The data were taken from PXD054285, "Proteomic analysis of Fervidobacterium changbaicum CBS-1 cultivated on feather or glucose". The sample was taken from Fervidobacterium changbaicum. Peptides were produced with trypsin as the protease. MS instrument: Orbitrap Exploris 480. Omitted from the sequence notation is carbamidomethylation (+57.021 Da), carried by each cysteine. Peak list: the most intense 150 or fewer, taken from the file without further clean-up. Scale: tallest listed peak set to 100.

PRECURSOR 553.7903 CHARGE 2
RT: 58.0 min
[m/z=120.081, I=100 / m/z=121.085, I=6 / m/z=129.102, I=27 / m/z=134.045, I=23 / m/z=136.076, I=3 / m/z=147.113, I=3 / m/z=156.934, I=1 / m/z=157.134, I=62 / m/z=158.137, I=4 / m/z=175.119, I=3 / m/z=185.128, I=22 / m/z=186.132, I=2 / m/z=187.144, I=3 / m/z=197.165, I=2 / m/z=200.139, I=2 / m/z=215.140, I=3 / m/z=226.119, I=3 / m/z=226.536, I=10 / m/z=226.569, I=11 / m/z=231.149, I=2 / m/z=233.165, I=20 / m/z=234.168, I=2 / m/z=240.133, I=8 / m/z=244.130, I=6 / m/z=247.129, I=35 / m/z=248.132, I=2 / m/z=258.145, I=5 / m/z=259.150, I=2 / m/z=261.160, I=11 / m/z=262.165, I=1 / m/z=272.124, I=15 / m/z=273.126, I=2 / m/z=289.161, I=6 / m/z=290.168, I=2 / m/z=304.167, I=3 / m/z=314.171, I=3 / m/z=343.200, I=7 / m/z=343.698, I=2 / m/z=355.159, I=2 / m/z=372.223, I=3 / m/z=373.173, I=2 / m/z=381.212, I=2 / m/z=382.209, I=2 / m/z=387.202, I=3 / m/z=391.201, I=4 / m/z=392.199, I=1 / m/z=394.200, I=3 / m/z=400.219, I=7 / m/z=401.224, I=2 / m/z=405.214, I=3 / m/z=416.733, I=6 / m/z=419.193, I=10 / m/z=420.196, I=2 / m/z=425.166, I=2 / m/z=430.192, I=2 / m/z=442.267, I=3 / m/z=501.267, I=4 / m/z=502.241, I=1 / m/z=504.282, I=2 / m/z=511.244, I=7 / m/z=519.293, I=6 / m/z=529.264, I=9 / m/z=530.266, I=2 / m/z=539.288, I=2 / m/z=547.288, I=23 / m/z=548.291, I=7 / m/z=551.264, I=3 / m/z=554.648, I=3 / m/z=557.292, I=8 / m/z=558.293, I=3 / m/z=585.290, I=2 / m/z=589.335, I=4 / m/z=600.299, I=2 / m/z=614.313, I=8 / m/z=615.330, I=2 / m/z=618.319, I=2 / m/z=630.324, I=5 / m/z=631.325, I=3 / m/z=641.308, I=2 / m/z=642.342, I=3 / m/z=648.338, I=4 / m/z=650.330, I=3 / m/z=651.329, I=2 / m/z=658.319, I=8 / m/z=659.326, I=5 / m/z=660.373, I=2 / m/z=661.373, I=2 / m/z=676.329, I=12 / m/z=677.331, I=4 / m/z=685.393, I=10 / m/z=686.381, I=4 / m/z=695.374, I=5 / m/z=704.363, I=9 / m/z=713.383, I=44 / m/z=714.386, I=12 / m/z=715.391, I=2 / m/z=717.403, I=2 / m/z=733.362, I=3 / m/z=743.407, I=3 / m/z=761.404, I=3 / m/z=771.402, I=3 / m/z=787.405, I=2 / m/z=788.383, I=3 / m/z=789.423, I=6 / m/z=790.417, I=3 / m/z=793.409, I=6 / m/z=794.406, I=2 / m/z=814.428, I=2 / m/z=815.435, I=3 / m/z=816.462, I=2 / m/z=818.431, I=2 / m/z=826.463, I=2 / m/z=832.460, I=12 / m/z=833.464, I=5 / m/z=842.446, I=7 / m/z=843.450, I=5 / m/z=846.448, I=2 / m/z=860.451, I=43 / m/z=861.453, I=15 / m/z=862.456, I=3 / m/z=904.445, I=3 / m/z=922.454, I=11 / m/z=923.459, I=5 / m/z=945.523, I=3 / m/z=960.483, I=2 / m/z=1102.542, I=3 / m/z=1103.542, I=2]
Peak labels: 134.05 is y1 +D, 247.13 is y2 +L, 394.20 is y3 +F, 793.41 is y7, 922.45 is y8 +E, 185.13 is b2 +AL, 314.17 is b3 +E, 442.27 is b4 +K, 557.29 is b5 +D, 614.31 is b6 +G, 713.38 is b7 +V, 860.45 is b8 +F, 904.45 is y8-18, 539.29 is b5-18, 695.37 is b7-18, 842.45 is b8-18, 157.13 is a2, 832.46 is a8, 233.17 is internal FL-28, 240.13 is internal EK-18, 244.13 is internal KD, 258.15 is internal EK, 261.16 is internal FL, 272.12 is internal DGV, 304.17 is internal GVF, 355.16 is internal EKD-18, 373.17 is internal EKD, 400.22 is internal KDGV, 419.19 is internal DGVF, 430.19 is internal EKDG, 120.08 is imm. F, 121.09 is imm. F 13C, 158.14 is a2 13C, 186.13 is b2 13C, 234.17 is internal FL-28 13C, 248.13 is y2 13C, 259.15 is internal EK 13C, 262.17 is internal FL 13C, 273.13 is internal DGV 13C, 401.22 is internal KDGV 13C, 420.20 is internal DGVF 13C, 558.29 is b5 13C, 714.39 is b7 13C, 715.39 is b7 13C2, 794.41 is y7 13C, 833.46 is a8 13C, 843.45 is b8-18 13C, 861.45 is b8 13C, 862.46 is b8 13C2, 923.46 is y8 13C
Likeliest peptide: ALEKDGVFLD - tentative or AIEKDGVFLD - tentative
Leucine and isoleucine cannot be told apart here.